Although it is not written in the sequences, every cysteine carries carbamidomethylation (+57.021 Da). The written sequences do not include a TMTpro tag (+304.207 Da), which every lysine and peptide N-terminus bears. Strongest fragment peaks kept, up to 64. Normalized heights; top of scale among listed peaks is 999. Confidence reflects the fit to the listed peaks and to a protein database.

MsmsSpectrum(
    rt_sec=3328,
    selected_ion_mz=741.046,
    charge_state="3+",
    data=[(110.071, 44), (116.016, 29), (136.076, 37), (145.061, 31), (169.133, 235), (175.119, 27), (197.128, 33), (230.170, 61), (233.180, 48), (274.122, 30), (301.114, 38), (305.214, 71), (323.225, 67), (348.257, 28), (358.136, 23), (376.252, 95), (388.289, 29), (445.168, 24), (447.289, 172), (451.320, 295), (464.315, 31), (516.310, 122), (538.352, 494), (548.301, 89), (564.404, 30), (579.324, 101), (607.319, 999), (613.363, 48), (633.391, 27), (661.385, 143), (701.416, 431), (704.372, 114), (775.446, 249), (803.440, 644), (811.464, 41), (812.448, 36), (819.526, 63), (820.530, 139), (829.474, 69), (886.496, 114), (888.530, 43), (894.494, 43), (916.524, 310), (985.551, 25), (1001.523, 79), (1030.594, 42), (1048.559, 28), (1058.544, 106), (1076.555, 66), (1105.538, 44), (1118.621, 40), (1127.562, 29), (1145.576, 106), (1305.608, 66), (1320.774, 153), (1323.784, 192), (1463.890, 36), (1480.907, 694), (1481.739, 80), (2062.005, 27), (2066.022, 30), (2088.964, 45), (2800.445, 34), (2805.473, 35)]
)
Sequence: AACPVLCSGN[Deamidated]GQYSK 99%
PTMs: deamidation on N10; Theoretical neutral mass: 2220.1164 Da; Explained intensity: 67%; Cleavages seen: 14 of 14; Observed mass: 2220.116 Da
Peaks accounted for: [(451.320, "y1"), (538.352, "y2"), (701.416, "y3"), (829.474, "y4"), (886.496, "y5"), (1001.523, "y6"), (1058.544, "y7"), (1145.576, "y8"), (1305.608, "y9"), (376.252, "b1"), (447.289, "b2"), (607.319, "b3"), (704.372, "b4"), (803.440, "b5"), (916.524, "b6"), (1076.555, "b7"), (811.464, "y4-H2O"), (812.448, "y4-NH3"), (1127.562, "y8-H2O"), (348.257, "a1"), (579.324, "a3"), (775.446, "a5"), (888.530, "a6"), (1048.559, "a7"), (145.061, "int. SG"), (169.133, "int. PV-CO"), (197.128, "int. PV"), (274.122, "int. LC"), (301.114, "int. N[Deamidated]GQ"), (358.136, "int. GN[Deamidated]GQ"), (136.076, "imm. Y"), (305.214, "intact tag")]

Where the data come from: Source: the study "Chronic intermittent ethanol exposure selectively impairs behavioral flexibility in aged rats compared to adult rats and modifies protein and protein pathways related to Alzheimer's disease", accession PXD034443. The origin of the sample is Rattus norvegicus. The sample: material: hippocampus; time: aged (70 weeks old at start); tmt mix: ethanol gavage and water gavage rats; fraction: 4. The enzyme used for digestion was trypsin. Data were collected on Q Exactive HF.